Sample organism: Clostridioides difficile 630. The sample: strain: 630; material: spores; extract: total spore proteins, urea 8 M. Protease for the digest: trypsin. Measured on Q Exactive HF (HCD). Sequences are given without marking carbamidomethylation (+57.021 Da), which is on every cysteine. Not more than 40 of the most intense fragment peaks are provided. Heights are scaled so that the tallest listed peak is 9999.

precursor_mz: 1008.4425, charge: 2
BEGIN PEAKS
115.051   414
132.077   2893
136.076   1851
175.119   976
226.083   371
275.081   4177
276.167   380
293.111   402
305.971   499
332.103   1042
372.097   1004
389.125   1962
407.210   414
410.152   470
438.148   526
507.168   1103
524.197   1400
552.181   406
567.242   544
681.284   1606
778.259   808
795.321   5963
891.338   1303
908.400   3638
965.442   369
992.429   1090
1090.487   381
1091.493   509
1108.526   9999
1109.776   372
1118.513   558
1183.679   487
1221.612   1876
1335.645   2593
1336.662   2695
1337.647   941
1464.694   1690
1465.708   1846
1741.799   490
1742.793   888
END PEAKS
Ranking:
1) NCGGYENIVTLNNCMTR	99%
Chemical formula: C80H130N26O29S3 | Theoretical neutral mass: 2014.8659 Da | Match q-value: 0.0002 | Protein match: PTS system, glucose-like IIBC component (CD630_30890, Q184S5) | Measured neutral mass: 2014.870 Da | Order taken from the database: N1-C2, V9-T10
Peak identities: y9 1108.526, y6 795.321, b2 275.081, y7 908.400, y11 1335.645, b4 389.125, y10 1221.612, Imm-Y 136.076, y12 isotope 1465.708, y12 1464.694, y5 681.284, a5 524.197, b8-NH3 891.338, int. NCMT 507.168, y8-NH3 992.429, b3 332.103, b4-NH3 372.097, y1 175.119, y15 isotope 1742.793, b7-NH3 778.259, y4 567.242, int. CGGY 438.148, y9-NH3 1091.493, y15 1741.799, int. GG 115.051, y3 407.210, b5 552.181, int. YE 293.111, y2 276.167